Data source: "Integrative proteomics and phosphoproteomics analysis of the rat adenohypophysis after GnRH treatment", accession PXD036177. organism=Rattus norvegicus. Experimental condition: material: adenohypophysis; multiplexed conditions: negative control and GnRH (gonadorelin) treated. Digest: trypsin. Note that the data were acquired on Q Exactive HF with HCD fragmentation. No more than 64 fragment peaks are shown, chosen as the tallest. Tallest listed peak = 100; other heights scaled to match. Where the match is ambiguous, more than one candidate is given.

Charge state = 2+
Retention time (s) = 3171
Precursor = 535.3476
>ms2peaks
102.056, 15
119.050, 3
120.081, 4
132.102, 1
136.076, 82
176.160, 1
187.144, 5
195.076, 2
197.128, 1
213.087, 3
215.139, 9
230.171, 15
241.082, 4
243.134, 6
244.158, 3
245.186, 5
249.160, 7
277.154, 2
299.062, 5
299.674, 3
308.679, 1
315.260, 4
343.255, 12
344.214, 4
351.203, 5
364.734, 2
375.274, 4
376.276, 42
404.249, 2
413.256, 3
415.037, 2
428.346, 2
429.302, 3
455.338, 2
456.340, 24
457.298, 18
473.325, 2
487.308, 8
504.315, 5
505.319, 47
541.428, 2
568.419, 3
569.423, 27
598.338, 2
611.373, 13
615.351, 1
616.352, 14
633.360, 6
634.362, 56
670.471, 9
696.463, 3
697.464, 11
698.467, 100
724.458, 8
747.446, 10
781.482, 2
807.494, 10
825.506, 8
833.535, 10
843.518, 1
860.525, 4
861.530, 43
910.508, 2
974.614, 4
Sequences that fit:
1. (+229.16)-NIPGITLL (fairly confident)
Modified residues: a TMT 6/10/11-plex tag on the N-terminus; Calculated mass: 1068.6746 Da; Mass error: +5.7 ppm; Cleavages seen: 6 of 7; Order not shown by the fragments: P3-G4
Peak labels: 132.102 [y1], 230.171 [tag ion], 245.186 [y2], 344.214 [b1], 429.302 [a2], 457.298 [b2], 611.373 [b4], 696.463 [a5], 724.458 [b5], 807.494 [b6-H2O], 825.506 [b6]